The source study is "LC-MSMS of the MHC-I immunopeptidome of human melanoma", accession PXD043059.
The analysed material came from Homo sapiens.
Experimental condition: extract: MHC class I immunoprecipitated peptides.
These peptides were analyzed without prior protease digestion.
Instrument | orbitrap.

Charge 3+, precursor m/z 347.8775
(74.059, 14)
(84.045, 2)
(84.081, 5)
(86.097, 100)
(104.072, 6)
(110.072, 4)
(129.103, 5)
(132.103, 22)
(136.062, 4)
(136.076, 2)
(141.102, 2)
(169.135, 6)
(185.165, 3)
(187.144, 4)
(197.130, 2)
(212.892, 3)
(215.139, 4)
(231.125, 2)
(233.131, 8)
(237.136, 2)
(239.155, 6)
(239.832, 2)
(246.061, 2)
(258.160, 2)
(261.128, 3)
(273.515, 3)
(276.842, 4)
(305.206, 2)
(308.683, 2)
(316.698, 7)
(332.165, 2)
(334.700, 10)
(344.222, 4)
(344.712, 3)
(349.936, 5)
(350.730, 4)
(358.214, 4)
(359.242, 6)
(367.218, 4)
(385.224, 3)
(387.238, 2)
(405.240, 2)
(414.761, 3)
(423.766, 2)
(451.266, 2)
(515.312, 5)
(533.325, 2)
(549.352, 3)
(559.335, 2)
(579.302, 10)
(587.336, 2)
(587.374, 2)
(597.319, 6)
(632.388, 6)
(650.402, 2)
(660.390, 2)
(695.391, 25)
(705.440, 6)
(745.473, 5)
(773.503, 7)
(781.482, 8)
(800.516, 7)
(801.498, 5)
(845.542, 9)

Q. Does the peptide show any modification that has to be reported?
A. Yes, specifically oxidation on M1.

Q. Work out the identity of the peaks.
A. [(132.103, "y1 +L"), (261.128, "b2 +M(+15.99)L"), (332.165, "b3 +A"), (597.319, "b5 +KH"), (405.240, "b7 2+ +VI"), (215.139, "y2-H2O"), (197.130, "b2-CH4SO"), (533.325, "b5-CH4SO"), (579.302, "b5-H2O"), (632.388, "b6-CH4SO"), (745.473, "b7-CH4SO"), (233.131, "a2"), (237.136, "internal HV"), (451.266, "internal HVIT"), (74.059, "immonium T"), (84.081, "immonium K-NH3"), (86.097, "immonium L/I"), (110.072, "immonium H")]

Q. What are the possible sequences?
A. M(+15.99)LAKHVITL
ID confidence: 95%

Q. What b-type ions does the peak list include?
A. b2, b3, b5 and b7.